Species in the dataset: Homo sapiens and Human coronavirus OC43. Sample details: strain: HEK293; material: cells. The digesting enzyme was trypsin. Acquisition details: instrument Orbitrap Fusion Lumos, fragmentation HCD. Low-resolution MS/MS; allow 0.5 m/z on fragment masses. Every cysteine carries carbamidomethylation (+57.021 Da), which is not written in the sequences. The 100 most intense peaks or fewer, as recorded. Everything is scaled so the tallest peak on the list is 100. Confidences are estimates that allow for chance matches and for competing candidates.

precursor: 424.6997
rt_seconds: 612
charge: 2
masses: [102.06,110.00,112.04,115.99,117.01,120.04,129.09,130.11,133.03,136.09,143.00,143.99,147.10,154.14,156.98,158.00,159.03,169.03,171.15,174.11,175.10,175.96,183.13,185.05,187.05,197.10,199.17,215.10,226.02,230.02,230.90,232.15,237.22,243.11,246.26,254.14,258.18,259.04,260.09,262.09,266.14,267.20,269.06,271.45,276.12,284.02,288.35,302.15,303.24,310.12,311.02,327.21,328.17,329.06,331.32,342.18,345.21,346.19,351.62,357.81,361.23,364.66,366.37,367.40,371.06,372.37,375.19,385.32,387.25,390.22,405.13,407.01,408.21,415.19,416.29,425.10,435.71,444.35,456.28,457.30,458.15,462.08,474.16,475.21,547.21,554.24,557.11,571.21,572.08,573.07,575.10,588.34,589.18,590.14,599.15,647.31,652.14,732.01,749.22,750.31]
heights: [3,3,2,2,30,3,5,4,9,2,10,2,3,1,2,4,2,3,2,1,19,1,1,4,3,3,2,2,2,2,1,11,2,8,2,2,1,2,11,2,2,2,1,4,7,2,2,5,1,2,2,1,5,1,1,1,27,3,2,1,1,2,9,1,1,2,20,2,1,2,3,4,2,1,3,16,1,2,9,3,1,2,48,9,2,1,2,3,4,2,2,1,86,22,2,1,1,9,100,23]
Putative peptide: VCDEAVR (moderate); else VDCEAVR (very weak)
Neutral mass: 847.385 Da
Marked peaks, taking the likeliest candidate: 158.00: y(1)-NH3 | 175.10: y(1) | 232.15: a(2) | 260.09: b(2) | 328.17: y(3)-NH3 | 345.21: y(3) | 366.37: y(6)-H2O^2 | 375.19: b(3) | 456.28: y(4)-H2O | 474.16: y(4) | 475.21: y(4)+i | 547.21: a(5) | 557.11: b(5)-H2O | 571.21: y(5)-H2O | 589.18: y(5) | 590.14: y(5)+i | 749.22: y(6) | 750.31: y(6)+i